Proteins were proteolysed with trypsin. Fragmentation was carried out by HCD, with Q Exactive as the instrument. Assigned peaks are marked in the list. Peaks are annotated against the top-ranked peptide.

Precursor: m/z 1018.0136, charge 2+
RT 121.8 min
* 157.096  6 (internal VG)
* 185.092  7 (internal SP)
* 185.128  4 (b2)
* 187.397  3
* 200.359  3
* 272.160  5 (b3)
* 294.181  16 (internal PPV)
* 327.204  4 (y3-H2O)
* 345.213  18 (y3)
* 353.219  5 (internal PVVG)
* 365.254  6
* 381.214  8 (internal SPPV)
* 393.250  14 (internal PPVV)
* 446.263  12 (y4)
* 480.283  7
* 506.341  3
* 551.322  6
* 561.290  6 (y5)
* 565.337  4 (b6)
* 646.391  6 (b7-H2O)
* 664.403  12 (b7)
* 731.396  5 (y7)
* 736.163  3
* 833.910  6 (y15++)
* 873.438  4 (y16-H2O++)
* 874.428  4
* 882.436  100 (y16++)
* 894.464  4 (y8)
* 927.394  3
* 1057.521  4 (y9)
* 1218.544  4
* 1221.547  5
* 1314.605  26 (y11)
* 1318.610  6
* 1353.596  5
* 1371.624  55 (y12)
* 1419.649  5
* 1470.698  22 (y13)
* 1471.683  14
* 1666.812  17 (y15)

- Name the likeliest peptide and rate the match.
  IASPPVVGPC[+57.0215]YYGIDTPTK, probability 0.99

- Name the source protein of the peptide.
  Amidophosphoribosyltransferase (purF, O67236), residues 385 to 403.